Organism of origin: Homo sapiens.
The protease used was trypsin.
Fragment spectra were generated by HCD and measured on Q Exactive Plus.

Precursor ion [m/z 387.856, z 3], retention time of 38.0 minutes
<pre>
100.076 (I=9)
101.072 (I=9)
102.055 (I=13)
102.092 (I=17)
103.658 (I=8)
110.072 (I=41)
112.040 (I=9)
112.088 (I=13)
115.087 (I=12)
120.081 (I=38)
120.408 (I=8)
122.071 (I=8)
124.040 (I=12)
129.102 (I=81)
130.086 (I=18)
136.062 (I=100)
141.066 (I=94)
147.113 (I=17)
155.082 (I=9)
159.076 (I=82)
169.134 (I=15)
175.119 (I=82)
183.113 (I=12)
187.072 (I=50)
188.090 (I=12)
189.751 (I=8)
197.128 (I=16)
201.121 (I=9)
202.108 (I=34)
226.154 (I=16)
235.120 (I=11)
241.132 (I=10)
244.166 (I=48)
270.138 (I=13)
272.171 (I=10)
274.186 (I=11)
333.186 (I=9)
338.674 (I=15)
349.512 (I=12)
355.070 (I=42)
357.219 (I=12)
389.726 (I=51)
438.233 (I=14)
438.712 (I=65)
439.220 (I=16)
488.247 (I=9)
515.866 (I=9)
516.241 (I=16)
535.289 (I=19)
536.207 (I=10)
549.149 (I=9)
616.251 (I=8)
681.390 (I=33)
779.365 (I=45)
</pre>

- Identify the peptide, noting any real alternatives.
  - GEVPPKET[Phospho]PK, probability 99%

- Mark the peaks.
  * 102.055 = Imm-E
* 129.102 = y1-H2O
* 130.086 = y1-NH3
* 147.113 = y1
* 159.076 = a2
* 187.072 = b2
* 226.154 = y2-H2O
* 244.166 = y2
* 389.726 = y7-H3PO4++
* 438.712 = y7++
* 488.247 = y8++
* 536.207 = y4-H2O
* 681.390 = y6-H3PO4
* 779.365 = y6